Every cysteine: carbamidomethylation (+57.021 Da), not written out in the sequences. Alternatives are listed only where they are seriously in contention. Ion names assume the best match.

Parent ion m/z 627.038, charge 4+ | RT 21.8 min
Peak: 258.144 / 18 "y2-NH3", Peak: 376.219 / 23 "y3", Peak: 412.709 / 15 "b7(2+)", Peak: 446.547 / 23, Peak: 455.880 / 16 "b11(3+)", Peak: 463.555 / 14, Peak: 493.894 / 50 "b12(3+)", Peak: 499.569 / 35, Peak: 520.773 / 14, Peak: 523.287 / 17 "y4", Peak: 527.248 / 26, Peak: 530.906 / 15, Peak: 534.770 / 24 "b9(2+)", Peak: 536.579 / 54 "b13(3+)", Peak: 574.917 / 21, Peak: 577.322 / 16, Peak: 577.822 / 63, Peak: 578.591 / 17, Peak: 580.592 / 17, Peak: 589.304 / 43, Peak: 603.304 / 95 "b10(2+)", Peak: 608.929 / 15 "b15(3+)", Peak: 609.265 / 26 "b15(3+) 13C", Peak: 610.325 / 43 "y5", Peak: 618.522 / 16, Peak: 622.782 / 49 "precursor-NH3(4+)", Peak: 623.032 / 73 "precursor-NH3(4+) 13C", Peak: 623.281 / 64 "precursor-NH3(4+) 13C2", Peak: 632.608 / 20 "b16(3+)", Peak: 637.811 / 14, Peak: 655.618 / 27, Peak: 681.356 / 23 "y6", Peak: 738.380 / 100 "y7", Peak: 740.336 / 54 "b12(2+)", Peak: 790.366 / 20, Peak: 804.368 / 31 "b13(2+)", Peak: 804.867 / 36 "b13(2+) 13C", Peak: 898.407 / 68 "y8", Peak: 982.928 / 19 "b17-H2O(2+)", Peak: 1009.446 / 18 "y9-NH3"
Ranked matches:
  RSHTGERPFHCNQCGASFTQK (high, 99%)
Modifications: only the fixed ones
Elemental formula: C103H157N37O33S2
Theoretical neutral mass: 2504.1186 Da
Explained intensity: 71%

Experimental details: Biological source: Homo sapiens. Experimental condition: strain: U2OS; treatment: hydroxyurea; time: 24 h; extract: His10-SUMO-2 conjugate purification (denaturing). The peptides result from digestion with trypsin. How were the ions fragmented? By HCD.